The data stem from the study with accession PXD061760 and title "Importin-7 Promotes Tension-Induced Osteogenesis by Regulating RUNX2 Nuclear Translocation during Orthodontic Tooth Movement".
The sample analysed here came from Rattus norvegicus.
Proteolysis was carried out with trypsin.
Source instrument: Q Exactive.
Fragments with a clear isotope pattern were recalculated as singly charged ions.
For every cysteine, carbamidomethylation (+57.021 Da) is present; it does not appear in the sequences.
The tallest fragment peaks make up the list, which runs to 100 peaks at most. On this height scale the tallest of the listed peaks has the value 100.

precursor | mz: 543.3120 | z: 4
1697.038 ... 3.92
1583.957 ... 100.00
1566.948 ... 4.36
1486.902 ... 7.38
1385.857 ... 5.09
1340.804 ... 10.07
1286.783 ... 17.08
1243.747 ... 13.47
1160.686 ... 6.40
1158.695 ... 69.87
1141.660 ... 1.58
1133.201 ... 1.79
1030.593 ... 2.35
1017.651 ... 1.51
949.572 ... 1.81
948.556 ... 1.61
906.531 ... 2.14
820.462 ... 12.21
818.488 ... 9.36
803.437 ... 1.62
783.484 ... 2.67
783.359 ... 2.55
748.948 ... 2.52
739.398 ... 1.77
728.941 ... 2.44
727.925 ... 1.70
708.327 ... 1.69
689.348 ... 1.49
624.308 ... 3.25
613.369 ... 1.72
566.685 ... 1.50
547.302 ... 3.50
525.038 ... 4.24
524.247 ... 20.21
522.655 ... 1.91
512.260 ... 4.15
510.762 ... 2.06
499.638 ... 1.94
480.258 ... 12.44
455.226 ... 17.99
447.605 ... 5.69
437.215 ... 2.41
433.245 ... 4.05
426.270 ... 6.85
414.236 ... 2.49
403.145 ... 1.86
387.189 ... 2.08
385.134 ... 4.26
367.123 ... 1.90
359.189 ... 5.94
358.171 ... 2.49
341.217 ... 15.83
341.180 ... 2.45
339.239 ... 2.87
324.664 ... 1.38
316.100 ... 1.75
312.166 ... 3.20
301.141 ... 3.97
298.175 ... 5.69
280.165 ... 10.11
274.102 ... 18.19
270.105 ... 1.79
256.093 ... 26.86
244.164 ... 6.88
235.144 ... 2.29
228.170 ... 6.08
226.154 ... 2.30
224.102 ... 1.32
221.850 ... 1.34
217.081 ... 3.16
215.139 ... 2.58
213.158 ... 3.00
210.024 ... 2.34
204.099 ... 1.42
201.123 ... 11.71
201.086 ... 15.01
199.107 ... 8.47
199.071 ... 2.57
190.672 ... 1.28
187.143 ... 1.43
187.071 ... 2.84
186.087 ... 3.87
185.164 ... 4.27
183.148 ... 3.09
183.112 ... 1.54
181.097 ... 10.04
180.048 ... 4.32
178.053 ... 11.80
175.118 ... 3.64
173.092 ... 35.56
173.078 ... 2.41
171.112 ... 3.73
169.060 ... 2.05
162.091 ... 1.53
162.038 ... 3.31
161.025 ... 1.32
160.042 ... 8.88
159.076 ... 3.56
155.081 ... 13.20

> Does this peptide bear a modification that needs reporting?
No reportable modification.

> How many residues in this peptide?
The peptide is 20 residues long.

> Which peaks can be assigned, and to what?
y2 244.164
y3 341.217
y3^2 171.112
y7 820.462
y8 948.556
y10 1158.695
y11 1286.783
y12 1385.857
y13 1486.902
y14 1583.957
y15 1697.038
y16^2 906.531
b2 201.086
y2-H2O 226.154
y7-NH3 803.437
y10-NH3 1141.660
a2 173.092
int. GT 159.076
int. EG-H2O 169.060
int. PT-H2O 181.097
int. TV-H2O 183.112
int. EG 187.071
int. TD-H2O 199.071
int. PT 199.107
int. TV 201.123
int. TD 217.081
int. VK 228.170
int. GTD-H2O 256.093
int. GTD 274.102
int. PTV-H2O 280.165
int. PTV 298.175
int. KPL 339.239
int. EGTD 403.145
int. PTVK 426.270
int. PRPE 480.258

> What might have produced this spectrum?
AEGTDIPTVKPLKPRPEPPK - high

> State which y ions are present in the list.
y2, y3, y7, y8, y10, y11, y12, y13, y14, y15 and y16.

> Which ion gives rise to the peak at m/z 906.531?
The ion at m/z 906.531 is y16^2, corresponding to the last 16 residues (DIPTVKPLKPRPEPPK), charge 2+.